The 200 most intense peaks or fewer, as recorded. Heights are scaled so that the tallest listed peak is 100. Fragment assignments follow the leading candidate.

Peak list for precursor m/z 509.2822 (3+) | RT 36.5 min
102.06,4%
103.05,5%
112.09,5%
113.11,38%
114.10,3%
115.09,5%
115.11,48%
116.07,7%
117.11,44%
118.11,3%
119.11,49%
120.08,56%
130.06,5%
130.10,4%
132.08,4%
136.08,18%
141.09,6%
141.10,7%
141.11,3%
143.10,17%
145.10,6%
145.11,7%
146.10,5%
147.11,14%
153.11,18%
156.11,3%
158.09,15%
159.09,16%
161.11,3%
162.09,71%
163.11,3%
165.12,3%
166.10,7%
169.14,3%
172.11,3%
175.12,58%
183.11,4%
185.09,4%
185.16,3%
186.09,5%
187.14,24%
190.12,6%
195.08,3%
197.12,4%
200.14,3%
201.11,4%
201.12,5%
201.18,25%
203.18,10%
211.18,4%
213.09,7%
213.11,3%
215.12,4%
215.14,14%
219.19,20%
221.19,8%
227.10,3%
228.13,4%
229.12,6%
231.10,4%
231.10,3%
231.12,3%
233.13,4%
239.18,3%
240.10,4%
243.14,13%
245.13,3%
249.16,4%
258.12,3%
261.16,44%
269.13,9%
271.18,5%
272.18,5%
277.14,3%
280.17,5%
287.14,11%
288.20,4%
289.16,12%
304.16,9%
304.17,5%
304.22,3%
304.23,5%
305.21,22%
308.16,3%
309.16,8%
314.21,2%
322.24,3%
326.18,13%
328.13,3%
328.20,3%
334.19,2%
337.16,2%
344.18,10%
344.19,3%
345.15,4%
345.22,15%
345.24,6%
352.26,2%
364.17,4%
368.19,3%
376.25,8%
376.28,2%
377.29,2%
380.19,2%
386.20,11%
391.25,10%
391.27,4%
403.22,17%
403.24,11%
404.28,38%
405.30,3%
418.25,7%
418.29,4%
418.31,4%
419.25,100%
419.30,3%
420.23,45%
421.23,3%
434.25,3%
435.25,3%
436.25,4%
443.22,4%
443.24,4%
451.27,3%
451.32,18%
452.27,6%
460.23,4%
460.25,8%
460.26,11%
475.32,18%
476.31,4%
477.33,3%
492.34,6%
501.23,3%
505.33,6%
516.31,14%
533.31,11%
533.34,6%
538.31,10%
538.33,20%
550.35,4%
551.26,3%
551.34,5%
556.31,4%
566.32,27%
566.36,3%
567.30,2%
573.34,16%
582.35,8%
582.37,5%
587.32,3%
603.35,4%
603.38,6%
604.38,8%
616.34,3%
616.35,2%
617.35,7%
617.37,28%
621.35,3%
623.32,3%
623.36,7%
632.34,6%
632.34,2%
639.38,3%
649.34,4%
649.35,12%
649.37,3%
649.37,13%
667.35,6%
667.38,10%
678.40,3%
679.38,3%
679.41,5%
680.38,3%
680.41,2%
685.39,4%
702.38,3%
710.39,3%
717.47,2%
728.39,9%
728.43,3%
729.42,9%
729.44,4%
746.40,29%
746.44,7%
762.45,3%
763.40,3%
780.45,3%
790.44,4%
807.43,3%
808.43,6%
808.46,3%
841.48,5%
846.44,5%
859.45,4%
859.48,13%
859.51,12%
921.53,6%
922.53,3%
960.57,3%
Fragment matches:
102.06	E immonium
112.09	R-NH3 immonium
113.11	tag reporter
115.11	tag reporter
117.11	tag reporter
118.11	tag reporter
119.11	tag reporter
158.09	y1-NH3+
175.12	y1+
287.14	y2-NH3+
304.16	y2+
305.21	whole tag
314.21	int(TIV)
386.20	y3-NH3+
403.22	y3+
419.25	b1+
516.31	y4+
538.33	a2+
566.32	b2+
617.37	y5+
639.38	a3+
649.37	b3-H2O+
667.38	b3+
728.39	y6-H2O+
746.40	y6+
762.45	b4-H2O+
780.45	b4+
841.48	y7-H2O+
859.48	y7+
Sequences that fit:
1. [+304.2054]-NFTLETIVER, probability 90%
Mods: an iTRAQ 8-plex tag on the N-terminus
Molecular formula: C61[13C]7H112N17[15N]O21
Theoretical neutral mass: 1524.8455 Da
Explained intensity: 34%
Bonds covered: 9 of 9
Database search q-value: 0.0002
Precursor neutral mass: 1524.825 Da

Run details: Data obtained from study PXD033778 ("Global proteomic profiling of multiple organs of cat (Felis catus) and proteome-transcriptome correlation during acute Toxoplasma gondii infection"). Sample: Felis catus. Proteolytic enzyme: trypsin. Instrument for these spectra: TripleTOF 5600.